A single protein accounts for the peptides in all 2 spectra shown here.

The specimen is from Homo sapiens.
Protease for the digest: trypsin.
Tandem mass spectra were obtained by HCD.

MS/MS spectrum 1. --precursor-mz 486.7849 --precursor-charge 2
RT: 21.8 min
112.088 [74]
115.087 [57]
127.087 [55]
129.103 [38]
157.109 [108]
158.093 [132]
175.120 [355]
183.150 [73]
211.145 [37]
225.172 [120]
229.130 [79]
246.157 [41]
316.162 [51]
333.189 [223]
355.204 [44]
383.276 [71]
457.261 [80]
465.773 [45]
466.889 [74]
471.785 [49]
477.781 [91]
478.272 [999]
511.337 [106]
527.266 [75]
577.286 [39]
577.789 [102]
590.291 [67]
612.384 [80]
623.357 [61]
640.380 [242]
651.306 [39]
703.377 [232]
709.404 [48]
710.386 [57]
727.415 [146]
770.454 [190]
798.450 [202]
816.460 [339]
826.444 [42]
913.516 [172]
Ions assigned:
175.120  y1+
246.157  y2+
333.189  y3+
590.291  y5+
703.377  y6+
816.460  y7+
383.276  b3+
511.337  b4+
640.380  b5+
727.415  b6+
798.450  b7+
157.109  y1-H2O+
158.093  y1-NH3+
229.130  y2-NH3+
316.162  y3-NH3+
623.357  b5-NH3+
709.404  b6-H2O+
710.386  b6-NH3+
355.204  b6-H2O++
612.384  a5+
770.454  a7+
477.781  parent-H2O++
478.272  parent-NH3++
112.088  immonium R-NH3
Putative peptide: RILQESAR
Confidence: confident
Alternatives: none

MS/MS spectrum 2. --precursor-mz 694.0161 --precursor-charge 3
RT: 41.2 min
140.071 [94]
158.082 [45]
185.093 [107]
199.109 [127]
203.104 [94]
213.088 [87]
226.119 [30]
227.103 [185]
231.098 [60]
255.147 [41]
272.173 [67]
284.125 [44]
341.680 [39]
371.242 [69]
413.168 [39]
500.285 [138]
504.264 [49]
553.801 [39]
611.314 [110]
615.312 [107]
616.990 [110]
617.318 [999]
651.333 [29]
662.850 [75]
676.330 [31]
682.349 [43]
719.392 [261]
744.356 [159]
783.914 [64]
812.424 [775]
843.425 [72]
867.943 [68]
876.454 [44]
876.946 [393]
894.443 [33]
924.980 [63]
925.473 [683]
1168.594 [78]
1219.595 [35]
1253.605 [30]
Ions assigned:
272.173  y2+
371.242  y3+
500.285  y4+
615.312  y5+
744.356  y6+
843.425  y7+
1168.594  y10+
662.850  y11++
719.392  y12++
783.914  y13++
812.424  y14++
876.946  y15++
925.473  y16++
617.318  y16+++
231.098  b2+
255.147  y2-NH3+
867.943  y15-H2O++
213.088  b2-H2O+
894.443  b8-H2O+
1219.595  b11-H2O+
203.104  a2+
199.109  internal TP
227.103  internal PQ(deam)
284.125  internal PQ(deam)G
413.168  internal PQ(deam)GE
Putative peptide: ETPQ(deam)GELRPEVVEDEVPR
Confidence: confident
Alternatives: none

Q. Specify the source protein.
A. SH3 domain-binding protein 5-like (SH3BP5L, Q7L8J4).

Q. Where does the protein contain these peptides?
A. ETPQGELRPEVVEDEVPR (12-29), RILQESAR (90-97).

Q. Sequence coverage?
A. 26 of the 393 residues, or 7%.